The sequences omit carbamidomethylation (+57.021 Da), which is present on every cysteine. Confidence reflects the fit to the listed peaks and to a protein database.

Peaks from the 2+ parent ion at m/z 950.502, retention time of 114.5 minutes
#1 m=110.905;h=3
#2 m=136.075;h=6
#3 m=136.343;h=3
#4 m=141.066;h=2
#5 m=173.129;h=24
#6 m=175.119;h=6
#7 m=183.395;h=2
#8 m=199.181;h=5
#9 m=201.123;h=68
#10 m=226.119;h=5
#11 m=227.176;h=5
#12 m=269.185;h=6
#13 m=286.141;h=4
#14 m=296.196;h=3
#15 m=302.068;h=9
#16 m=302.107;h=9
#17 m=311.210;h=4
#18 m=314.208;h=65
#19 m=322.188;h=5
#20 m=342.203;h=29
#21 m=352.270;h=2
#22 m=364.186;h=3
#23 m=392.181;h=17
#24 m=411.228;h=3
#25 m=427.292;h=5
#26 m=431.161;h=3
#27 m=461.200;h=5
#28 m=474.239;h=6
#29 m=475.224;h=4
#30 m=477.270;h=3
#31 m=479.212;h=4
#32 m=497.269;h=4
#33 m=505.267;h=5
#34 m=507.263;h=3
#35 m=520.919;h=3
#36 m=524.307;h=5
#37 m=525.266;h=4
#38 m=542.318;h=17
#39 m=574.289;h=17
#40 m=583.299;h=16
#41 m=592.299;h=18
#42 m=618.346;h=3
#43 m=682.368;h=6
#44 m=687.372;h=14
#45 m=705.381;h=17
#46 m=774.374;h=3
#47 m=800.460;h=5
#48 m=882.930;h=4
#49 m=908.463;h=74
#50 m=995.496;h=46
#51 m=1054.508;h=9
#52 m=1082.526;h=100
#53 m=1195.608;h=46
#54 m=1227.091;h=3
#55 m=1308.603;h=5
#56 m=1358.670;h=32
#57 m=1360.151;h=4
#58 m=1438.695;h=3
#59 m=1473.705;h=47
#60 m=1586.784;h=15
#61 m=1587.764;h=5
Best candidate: TVIIDYLSSPEVNFFR, probable, 90%
Elemental formula: C89H134N20O26
Backbone bonds with an ion: 12 of 15
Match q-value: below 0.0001
Residues the ladder does not order: T1-V2, P10-E11, N13-F14
Explained peaks:
- 175.119: y1
- 322.188: y2
- 583.299: y4
- 682.368: y5
- 908.463: y7
- 995.496: y8
- 1082.526: y9
- 1195.608: y10
- 1358.670: y11
- 1473.705: y12
- 1586.784: y13
- 201.123: b2
- 314.208: b3
- 427.292: b4
- 542.318: b5
- 705.381: b6
- 296.196: b3-H2O
- 524.307: b5-H2O
- 687.372: b6-H2O
- 800.460: b7-H2O
- 173.129: a2
- 199.181: internal II-CO
- 227.176: internal II
- 342.203: internal IID
- 364.186: internal YLS
- 392.181: internal IDY
- 479.212: internal DYLS
- 505.267: internal IIDY
- 136.075: imm. Y

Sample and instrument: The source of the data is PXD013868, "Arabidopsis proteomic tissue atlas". The sample comes from Arabidopsis thaliana. Conditions of this sample: strain: Columbia-0; genotype: wild type. Digestion was done with trypsin. The spectra come from Q Exactive HF, and fragmentation was by HCD.